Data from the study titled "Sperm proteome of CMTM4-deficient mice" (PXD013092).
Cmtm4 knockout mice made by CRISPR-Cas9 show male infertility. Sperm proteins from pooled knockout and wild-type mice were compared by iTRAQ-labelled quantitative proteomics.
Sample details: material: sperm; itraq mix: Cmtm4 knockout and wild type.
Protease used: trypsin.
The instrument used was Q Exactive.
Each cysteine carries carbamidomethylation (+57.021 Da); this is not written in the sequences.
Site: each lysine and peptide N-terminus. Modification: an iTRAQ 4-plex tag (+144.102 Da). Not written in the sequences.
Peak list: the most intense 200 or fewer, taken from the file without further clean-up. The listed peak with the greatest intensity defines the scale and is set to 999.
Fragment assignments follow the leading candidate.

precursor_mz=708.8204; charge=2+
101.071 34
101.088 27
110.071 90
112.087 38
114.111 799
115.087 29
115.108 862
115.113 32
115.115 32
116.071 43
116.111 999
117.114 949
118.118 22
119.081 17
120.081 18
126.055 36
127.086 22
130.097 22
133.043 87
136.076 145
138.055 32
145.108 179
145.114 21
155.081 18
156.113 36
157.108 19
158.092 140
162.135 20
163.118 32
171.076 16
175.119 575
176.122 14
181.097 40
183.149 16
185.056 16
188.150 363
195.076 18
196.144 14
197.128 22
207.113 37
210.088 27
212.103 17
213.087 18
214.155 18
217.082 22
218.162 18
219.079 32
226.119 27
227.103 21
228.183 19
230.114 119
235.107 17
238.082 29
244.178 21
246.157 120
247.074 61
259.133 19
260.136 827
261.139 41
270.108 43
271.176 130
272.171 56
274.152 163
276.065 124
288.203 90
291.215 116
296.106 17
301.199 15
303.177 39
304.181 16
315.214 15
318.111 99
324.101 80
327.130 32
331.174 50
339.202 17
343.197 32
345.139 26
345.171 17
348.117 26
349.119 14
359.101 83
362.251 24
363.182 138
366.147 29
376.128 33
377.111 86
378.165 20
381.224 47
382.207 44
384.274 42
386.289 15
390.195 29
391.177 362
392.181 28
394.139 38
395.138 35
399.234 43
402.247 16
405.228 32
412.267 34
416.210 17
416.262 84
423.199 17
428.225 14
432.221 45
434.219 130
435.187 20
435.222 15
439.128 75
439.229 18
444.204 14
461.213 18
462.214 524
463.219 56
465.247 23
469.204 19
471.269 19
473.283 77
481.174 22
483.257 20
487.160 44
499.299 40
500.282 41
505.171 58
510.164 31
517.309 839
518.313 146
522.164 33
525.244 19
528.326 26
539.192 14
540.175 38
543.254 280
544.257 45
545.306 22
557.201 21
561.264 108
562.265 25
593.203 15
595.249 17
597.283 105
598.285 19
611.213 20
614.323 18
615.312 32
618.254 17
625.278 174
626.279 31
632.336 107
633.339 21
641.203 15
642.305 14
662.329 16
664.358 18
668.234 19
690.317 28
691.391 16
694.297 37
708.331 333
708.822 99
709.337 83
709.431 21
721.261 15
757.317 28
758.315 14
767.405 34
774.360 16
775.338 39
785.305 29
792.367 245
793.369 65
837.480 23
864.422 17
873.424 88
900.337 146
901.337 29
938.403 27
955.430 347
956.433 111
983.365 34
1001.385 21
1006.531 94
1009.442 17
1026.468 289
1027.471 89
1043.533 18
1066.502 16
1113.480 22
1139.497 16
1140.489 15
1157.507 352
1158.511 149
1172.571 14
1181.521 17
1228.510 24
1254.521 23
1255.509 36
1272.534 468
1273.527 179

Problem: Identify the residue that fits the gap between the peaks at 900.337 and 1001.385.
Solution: Delta = 101.048; match: threonine (T) (residue mass 101.048).

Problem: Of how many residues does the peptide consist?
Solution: It has 10 residues.

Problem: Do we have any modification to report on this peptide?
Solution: No, none.

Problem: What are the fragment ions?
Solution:
ion	m/z
y1+	175.12
y2+	288.20
y3+	416.26
y4+	517.31
y5+	632.34
y6+	792.37
y7+	955.43
y8+	1026.47
y9+	1157.51
b1+	260.14
b2+	391.18
b3+	462.21
b4+	625.28
b5+	785.31
b6+	900.34
b7+	1001.39
y1-H2O+	157.11
y1-NH3+	158.09
y2-NH3+	271.18
y3-NH3+	399.23
y4-H2O+	499.30
y4-NH3+	500.28
y5-H2O+	614.32
y5-NH3+	615.31
y6-H2O+	774.36
y6-NH3+	775.34
y7-NH3+	938.40
y8-NH3+	1009.44
y9-H2O+	1139.50
b3-H2O+	444.20
b7-H2O+	983.37
a2+	363.18
a3+	434.22
a4+	597.28
a5+	757.32
prec++	708.82
internal AY-CO	207.11
internal TQ-H2O	212.10
internal DT	217.08
internal TQ	230.11
internal AY	235.11
internal CD	276.07
internal YC-CO	296.11
internal YC	324.10
internal DTQ-H2O	327.13
internal TQL	343.20
internal DTQ	345.14
internal CDT-H2O	359.10
internal MAY	366.15
internal CDT	377.11
internal AYC	395.14
internal YCD	439.13
internal CDTQ	505.17
internal AYCD	510.16
internal YCDT	540.18
immonium Q	101.07
immonium R-NH3	112.09
immonium C(cam)	133.04
immonium Y	136.08
whole tag	145.11
reporter	114.11
reporter	115.11
reporter	115.11
reporter	115.12
reporter	116.11
reporter	117.11
reporter M+1	118.12
y1+ M+1	176.12
b1+ M+1	261.14
b2+ M+1	392.18
a3+ M+1	435.22
b3+ M+1	463.22
y4+ M+1	518.31
a4+ M+1	598.29
b4+ M+1	626.28
y5+ M+1	633.34
a5+ M+1	758.32
y6+ M+1	793.37
b6+ M+1	901.34
y7+ M+1	956.43
y8+ M+1	1027.47
y9+ M+1	1158.51

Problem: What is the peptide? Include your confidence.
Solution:
1) DMAYCDTQLR	0.99

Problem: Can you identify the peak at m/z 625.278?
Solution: m/z 625.278 = b4+; the first 4 residues (DMAY), charge 1+.

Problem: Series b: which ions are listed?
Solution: b1, b2, b3, b4, b5, b6 and b7.

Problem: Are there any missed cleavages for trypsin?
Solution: It has none.

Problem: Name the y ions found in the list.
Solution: y1, y2, y3, y4, y5, y6, y7, y8 and y9.